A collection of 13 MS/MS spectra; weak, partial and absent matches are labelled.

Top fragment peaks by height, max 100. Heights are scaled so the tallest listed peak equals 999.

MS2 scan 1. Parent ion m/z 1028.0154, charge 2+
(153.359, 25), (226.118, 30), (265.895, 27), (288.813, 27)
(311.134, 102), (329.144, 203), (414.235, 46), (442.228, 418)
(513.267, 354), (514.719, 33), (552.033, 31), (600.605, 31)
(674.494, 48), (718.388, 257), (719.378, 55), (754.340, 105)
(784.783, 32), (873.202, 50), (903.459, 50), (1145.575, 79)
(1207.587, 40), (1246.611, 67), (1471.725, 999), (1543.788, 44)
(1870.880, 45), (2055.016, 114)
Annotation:
ion	m/z
int. PQ	226.118
b3-H2O	311.134
b3	329.144
a4	414.235
b4	442.228
b5	513.267
y8	718.388
y10	903.459
y13	1145.575
y14	1246.611
y16	1471.725
prec	2055.016
Candidates: {"[+27.9949]-VSNIAAPQTGGQGQPAGGAFAK": "possible, 40%"}

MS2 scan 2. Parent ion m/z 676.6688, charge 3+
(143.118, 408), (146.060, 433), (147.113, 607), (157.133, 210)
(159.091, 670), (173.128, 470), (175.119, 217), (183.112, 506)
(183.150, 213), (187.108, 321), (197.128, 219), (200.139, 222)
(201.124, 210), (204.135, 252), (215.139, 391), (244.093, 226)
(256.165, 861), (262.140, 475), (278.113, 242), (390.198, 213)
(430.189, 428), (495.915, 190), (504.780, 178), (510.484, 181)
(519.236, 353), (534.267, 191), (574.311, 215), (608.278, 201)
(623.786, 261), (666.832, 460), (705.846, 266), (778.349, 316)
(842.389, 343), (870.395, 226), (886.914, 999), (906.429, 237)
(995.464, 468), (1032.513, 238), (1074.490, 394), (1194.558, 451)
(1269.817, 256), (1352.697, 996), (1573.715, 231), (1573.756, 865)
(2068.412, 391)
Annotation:
ion	m/z
y1	147.113
b3	256.165
y2	262.140
y3	390.198
y5	574.311
y11^2+	705.846
y13-H2O^2+	842.389
y14^2+	886.914
y8	995.464
y12	1573.756
Candidates: {"AALAQYTE[+57.0215]KYEEALQDK": "possible, 60%", "AALAQYTEK[+57.0215]YEEALQDK": "unlikely, 10%"}

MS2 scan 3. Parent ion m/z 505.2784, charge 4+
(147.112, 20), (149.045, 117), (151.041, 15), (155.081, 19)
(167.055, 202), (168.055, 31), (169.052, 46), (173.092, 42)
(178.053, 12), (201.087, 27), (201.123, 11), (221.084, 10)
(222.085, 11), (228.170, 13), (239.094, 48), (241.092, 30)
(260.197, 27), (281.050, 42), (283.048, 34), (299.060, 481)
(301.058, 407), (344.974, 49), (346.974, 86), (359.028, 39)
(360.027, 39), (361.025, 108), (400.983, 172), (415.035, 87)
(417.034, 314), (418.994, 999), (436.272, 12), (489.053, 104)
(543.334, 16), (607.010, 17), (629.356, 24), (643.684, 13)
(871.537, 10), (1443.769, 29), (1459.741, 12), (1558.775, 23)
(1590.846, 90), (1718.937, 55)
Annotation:
ion	m/z
y1	147.112
a2	173.092
b2	201.087
y2	260.197
y7^2+	436.272
y9^2+	543.334
y11^2+	629.356
y7	871.537
y12	1443.769
y13	1590.846
y14	1718.937
Candidates: {"AEVKFE[+57.0215]GDTLVNRIELK": "unlikely, 20%", "AEVKFEGD[+57.0215]TLVNRIELK": "unlikely, 20%"}

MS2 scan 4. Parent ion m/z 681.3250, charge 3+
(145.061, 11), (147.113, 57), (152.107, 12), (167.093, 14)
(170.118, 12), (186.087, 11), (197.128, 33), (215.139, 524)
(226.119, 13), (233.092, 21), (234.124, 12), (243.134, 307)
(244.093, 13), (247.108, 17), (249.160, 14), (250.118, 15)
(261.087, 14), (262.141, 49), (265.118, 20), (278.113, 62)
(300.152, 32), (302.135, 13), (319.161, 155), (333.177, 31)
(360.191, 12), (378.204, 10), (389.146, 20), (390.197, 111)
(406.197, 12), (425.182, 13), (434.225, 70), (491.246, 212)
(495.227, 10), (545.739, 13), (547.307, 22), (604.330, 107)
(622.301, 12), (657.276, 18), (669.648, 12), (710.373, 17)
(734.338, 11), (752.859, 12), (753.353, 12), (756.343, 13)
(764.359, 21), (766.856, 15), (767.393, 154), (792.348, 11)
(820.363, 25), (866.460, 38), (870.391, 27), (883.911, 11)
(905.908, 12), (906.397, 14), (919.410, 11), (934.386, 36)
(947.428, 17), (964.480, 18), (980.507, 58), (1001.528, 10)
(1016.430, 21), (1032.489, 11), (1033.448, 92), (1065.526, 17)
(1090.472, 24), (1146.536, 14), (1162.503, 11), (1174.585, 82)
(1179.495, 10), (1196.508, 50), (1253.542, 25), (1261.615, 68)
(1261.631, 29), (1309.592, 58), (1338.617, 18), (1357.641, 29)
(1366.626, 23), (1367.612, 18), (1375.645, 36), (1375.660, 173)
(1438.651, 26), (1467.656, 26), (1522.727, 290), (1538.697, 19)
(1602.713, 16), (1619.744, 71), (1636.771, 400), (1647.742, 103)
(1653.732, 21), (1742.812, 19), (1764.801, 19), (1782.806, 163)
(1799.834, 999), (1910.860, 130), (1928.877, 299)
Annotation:
ion	m/z
y1	147.113
y7	919.410
y14-H2O	1782.806
y15-H2O	1910.860
y15	1928.877
Candidates: {"IQFKDYAAWTQDE[+57.0215]QNK": "unlikely, 20%", "IQFKDYAAWTQD[+57.0215]EQNK": "unlikely, 15%"}

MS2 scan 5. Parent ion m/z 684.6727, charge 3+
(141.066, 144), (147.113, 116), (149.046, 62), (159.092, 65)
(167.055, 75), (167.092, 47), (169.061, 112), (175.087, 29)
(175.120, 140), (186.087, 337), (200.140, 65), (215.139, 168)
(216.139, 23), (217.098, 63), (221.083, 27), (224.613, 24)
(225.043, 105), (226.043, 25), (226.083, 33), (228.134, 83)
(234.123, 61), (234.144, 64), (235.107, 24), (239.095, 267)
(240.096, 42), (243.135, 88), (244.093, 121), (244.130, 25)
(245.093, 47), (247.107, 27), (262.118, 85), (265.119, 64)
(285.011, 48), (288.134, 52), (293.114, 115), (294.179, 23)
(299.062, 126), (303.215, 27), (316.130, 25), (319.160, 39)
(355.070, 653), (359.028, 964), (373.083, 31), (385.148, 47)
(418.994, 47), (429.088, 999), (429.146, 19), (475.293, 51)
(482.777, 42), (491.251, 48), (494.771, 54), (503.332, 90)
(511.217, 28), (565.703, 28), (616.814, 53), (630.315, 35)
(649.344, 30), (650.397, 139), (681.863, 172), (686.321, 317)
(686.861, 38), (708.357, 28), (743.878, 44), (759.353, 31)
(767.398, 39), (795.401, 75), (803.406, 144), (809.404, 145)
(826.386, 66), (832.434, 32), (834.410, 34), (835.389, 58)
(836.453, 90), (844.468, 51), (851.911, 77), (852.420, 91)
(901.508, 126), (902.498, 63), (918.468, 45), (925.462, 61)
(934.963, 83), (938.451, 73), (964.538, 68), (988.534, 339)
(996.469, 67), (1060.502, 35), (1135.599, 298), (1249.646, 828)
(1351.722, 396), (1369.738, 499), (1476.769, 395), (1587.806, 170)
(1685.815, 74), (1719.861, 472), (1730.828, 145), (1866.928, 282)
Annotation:
ion	m/z
b2-NH3	169.061
y1	175.120
b2	186.087
y3-NH3^2+	200.140
y2	303.215
b3-NH3	316.130
y8^2+	494.771
y4	503.332
y10-NH3^2+	616.814
y5	650.397
y11^2+	681.863
y13^2+	803.406
y6	844.468
y14-NH3^2+	851.911
y14-NH3^2+ iso1	852.420
y7	901.508
y15-NH3^2+	925.462
y8	988.534
y9	1135.599
y10	1249.646
y12	1476.769
y13-H2O	1587.806
y14	1719.861
y15	1866.928
Candidates: {"ANFNENINFSGH[+57.0215]FSLKR": "probable, 90%"}
Chemical formula: C91H134N28O27 | Error: -0.5 ppm | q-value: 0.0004 | Organism: Flavobacterium johnsoniae | Order not fixed by the main ion series: A1-N2, S14-L15

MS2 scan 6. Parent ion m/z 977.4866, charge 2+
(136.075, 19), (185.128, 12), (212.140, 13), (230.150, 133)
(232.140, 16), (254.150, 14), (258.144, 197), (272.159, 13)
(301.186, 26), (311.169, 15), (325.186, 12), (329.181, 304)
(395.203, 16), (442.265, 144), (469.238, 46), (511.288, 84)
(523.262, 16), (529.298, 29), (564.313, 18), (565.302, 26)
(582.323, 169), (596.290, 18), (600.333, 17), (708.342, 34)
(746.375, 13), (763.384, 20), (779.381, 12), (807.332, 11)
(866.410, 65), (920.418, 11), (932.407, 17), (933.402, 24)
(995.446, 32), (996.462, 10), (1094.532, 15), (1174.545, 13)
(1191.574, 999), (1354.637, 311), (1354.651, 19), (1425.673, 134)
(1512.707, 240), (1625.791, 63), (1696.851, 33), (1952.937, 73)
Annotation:
ion	m/z
immonium Y	136.075
int. LA	185.128
a2	230.150
y2	232.140
int. ALS-H2O	254.150
b2	258.144
int. ALS	272.159
a3	301.186
b3-H2O	311.169
b3	329.181
y3	395.203
b4	442.265
b5-H2O	511.288
y5	523.262
b5	529.298
b6-H2O	582.323
y12^2+	596.290
b6	600.333
y7	708.342
y8	779.381
y9	866.410
y10	995.446
y12-NH3	1174.545
y12	1191.574
y13	1354.637
y14	1425.673
y15	1512.707
y16	1625.791
Candidates: {"[+57.0215]-SLALSAYPVESAGQGAYGR": "likely, 65%"}

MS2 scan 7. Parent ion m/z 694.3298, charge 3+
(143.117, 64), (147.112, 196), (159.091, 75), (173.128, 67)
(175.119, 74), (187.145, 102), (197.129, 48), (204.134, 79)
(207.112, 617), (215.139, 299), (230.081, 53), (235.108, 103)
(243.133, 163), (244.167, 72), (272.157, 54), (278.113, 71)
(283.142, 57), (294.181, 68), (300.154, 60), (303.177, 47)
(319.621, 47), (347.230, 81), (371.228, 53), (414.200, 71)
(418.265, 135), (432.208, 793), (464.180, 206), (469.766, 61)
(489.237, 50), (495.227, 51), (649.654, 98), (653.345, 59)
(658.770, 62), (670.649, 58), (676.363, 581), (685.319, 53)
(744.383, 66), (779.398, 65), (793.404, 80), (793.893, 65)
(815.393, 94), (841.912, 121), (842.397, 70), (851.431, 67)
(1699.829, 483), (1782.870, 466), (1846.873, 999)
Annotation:
ion	m/z
y1	147.112
a2	207.112
b2	235.108
y3	347.230
y4	418.265
y17^3+	670.649
y14^2+	793.404
y15-NH3^2+	841.912
y15	1699.829
y16-CH4SO	1782.870
y16	1846.873
Candidates: {"AYM[+15.9949]NSVHPD[+57.0215]YNNAIASLK": "unlikely, 20%", "AYM[+15.9949]NSVH[+57.0215]PDYNNAIASLK": "unlikely, 15%"}

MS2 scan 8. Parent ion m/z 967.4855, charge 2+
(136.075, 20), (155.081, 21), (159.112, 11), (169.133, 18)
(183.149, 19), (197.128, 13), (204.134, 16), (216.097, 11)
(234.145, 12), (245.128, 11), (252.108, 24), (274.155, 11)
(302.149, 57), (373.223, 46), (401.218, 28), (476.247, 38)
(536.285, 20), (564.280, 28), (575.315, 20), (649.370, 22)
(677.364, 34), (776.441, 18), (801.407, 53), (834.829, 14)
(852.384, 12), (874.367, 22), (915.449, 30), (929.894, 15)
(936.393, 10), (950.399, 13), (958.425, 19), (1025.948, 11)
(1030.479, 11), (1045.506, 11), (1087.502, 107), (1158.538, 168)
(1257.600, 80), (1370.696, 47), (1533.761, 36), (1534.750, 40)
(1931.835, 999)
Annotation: no ion series assigned
Candidates: unknown

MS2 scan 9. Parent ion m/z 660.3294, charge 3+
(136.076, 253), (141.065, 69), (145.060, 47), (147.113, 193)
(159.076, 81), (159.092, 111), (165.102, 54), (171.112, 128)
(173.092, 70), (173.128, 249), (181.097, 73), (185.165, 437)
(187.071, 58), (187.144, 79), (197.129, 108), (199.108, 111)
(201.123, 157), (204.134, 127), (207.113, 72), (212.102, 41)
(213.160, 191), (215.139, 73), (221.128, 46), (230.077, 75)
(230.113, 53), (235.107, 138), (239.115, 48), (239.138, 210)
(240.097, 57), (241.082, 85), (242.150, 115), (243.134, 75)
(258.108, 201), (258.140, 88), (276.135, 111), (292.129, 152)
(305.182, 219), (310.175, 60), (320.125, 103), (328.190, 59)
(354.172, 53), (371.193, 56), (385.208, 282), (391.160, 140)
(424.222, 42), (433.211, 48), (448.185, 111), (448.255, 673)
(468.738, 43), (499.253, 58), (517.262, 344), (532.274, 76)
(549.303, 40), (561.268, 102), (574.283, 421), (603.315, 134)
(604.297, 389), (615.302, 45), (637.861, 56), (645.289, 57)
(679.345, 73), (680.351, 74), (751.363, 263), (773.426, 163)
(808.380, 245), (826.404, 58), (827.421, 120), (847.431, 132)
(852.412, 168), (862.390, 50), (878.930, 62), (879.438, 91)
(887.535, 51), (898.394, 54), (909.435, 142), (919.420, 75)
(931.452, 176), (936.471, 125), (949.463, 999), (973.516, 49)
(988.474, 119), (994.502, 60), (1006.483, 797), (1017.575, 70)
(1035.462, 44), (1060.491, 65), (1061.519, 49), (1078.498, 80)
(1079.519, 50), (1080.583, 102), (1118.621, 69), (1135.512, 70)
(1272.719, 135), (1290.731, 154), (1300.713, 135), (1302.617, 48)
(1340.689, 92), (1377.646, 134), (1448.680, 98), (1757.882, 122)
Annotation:
ion	m/z
y1	147.113
b1	171.112
y3	305.182
int. IQE	371.193
b3	385.208
int. DFQ	391.160
int. PTFS	433.211
y5-H2O	499.253
y5	517.262
b4	532.274
y6	604.297
int. PTFSPD	645.289
y7	751.363
b6	773.426
y8	852.412
y9-H2O	931.452
y9	949.463
y10-H2O	1060.491
y10	1078.498
y12-NH3	1302.617
Candidates: {"[+57.0215]-LVDFQIQEPTFSPDGTK": "possible, 40%", "LVD[+57.0215]FQIQEPTFSPDGTK": "unlikely, 35%"}

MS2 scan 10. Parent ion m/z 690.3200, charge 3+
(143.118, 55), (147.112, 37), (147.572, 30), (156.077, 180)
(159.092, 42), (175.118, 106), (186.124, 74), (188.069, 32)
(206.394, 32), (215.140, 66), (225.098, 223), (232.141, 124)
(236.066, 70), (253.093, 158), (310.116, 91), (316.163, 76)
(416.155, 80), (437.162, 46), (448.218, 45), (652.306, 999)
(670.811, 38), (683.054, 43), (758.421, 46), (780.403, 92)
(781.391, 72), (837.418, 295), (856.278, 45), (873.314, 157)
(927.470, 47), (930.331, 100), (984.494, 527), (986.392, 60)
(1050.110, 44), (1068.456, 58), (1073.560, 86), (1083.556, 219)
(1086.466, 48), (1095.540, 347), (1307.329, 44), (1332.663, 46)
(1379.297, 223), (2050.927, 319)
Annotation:
ion	m/z
y1	175.118
a2	225.098
y2	232.141
b2	253.093
b3	416.155
b7^2+	437.162
y4	448.218
y6	652.306
y7	837.418
b7-NH3	856.278
b7	873.314
y8	984.494
b8	986.392
b9-NH3	1068.456
y9	1083.556
Candidates: {"DHYNNNDIVFK[+57.0215]GFSEGR": "likely, 70%"}

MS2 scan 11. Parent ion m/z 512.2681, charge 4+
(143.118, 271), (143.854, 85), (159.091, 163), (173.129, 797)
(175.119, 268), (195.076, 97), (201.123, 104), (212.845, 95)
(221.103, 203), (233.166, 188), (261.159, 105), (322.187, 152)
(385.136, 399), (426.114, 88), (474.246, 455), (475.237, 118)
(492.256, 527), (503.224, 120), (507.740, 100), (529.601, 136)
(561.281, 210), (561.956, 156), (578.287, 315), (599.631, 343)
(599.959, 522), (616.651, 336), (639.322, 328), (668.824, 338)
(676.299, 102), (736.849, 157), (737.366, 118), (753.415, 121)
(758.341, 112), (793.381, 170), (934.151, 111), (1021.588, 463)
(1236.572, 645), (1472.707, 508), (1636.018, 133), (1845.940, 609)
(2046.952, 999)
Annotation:
ion	m/z
a2	173.129
y1	175.119
b2	201.123
b13^3+	474.246
y8^2+	475.237
y15^3+	578.287
y13^2+	736.849
y14^2+	793.381
y11	1236.572
y13	1472.707
y16	1845.940
Candidates: {"SILFLHVTGEEHGLH[+57.0215]GSR": "unlikely, 15%", "SILFLHVTGEEH[+57.0215]GLHGSR": "unlikely, 15%", "SILFLHVTGEE[+57.0215]HGLHGSR": "unlikely, 10%"}

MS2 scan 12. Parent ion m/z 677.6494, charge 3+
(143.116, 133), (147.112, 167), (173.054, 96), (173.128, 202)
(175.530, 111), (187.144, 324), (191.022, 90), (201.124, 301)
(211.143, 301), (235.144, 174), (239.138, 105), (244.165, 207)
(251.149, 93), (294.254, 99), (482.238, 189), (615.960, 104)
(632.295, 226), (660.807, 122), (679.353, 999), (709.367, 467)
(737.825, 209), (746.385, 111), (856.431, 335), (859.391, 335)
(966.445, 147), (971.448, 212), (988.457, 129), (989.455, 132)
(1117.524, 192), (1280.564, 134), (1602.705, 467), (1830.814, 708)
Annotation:
ion	m/z
a2	173.128
b2	201.124
y4	482.238
y7	709.367
y14^2+	737.825
y8	856.431
y18^2+	966.445
y9	971.448
y12	1280.564
y17	1830.814
Candidates: {"VTLD[+57.0215]AGHGDHDFGAVYSGR": "unlikely, 35%", "VTLDAGH[+57.0215]GDHDFGAVYSGR": "unlikely, 30%"}

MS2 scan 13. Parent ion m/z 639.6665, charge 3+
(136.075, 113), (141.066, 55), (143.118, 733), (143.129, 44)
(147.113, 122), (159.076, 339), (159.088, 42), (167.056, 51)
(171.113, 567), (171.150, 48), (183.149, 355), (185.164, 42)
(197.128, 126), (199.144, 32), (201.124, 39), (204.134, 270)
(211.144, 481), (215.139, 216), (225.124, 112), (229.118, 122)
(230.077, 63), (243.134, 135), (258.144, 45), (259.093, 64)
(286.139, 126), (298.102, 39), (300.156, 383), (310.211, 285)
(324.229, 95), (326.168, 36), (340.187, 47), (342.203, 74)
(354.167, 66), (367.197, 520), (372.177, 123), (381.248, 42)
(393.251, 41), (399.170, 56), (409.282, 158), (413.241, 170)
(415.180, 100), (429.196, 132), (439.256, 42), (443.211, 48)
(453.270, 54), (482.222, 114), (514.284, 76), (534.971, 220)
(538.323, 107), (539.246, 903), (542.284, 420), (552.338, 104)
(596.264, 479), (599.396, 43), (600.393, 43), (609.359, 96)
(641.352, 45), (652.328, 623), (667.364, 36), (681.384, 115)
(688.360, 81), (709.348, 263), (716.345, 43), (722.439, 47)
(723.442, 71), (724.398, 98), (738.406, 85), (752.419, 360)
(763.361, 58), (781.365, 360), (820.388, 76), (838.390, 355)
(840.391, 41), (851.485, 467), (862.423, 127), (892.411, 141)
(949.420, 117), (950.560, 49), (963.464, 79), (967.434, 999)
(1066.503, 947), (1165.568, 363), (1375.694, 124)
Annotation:
ion	m/z
immonium Y	136.075
a2	143.118
y1	147.113
b2	171.113
int. VV-CO	171.150
int. PL-CO	183.149
int. VV	199.144
int. VE-CO	201.124
y2	204.134
int. PL	211.144
int. EL-CO	215.139
int. EL-H2O	225.124
int. VE	229.118
int. EL	243.134
int. LGD	286.139
b3	300.156
int. PLV	310.211
int. LEP	340.187
int. VEL	342.203
int. ELE-H2O	354.167
y3	367.197
int. ELE	372.177
int. PLVV	409.282
b4	413.241
int. VEE[+57.0215]	415.180
int. EE[+57.0215]L	429.196
int. EPLV	439.256
int. LEPL	453.270
y4	482.222
a5	514.284
int. PLVVE	538.323
y5	539.246
b5	542.284
y6	652.328
y12^2+	688.360
b7	752.419
y7-H2O	820.388
y7	838.390
b8	851.485
y8-H2O	949.420
b9	950.560
y8	967.434
y9	1066.503
y10	1165.568
y12	1375.694
Candidates: {"AVELEPLVVEE[+57.0215]LGDYGK": "unlikely, 25%", "AVELEPLVVE[+57.0215]ELGDYGK": "unlikely, 25%", "AVELEPLVVEELGD[+57.0215]YGK": "unlikely, 20%"}

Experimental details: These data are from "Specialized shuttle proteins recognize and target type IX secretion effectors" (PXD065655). Organism(s): Flavobacterium johnsoniae. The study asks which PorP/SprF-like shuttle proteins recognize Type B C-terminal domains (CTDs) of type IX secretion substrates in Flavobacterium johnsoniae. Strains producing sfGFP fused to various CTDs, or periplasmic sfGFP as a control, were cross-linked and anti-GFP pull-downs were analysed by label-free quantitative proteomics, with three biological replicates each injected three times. Proteins were digested with trypsin. Instrument for these spectra: Q Exactive Plus. The peak lists were processed by MaxQuant, which moves fragments of known charge to their 1+ m/z.